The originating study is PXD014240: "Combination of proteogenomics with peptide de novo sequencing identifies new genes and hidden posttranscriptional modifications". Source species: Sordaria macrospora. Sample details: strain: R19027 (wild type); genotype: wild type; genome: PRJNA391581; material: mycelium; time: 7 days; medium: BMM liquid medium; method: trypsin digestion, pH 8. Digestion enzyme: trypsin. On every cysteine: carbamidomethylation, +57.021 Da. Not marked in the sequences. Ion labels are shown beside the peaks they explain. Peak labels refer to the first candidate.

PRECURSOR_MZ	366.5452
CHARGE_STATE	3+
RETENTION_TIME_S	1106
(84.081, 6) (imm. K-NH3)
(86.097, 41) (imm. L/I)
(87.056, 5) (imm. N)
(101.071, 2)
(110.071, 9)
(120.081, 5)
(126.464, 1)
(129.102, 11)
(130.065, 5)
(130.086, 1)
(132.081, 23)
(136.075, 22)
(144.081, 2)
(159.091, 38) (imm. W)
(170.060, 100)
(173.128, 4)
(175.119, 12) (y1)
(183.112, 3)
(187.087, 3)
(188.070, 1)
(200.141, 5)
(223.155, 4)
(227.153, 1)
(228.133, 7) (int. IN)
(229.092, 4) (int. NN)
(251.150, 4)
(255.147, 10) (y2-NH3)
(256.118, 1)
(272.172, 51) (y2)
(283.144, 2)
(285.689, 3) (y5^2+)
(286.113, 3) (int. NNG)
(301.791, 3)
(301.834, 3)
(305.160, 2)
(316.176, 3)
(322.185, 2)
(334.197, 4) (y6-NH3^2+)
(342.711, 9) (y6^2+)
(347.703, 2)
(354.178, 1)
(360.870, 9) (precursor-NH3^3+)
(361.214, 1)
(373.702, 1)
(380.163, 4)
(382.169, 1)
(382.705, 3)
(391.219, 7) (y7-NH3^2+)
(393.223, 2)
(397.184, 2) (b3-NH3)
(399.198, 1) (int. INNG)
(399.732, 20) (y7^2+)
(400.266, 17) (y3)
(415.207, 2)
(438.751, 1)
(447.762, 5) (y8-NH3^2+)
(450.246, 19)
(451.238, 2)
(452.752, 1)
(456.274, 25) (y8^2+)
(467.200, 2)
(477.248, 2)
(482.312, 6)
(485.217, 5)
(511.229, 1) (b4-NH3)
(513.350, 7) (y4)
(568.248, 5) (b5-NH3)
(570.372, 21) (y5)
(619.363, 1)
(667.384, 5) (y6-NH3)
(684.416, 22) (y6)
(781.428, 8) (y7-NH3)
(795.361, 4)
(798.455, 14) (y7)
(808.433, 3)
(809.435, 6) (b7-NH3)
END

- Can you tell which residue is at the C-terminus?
  Arginine, i.e. R.

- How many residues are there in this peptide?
  9 residues.

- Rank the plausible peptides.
  WINNGLKPR - 99%

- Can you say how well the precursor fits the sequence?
  Calculated m/z: 366.5453; error: -0.4 ppm.

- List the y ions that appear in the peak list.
  y1, y2, y3, y4, y5, y6, y7 and y8.

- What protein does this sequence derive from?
  methionine--tRNA ligase (SMACR_05195, A0A8S8ZUZ7), residues 252 to 260.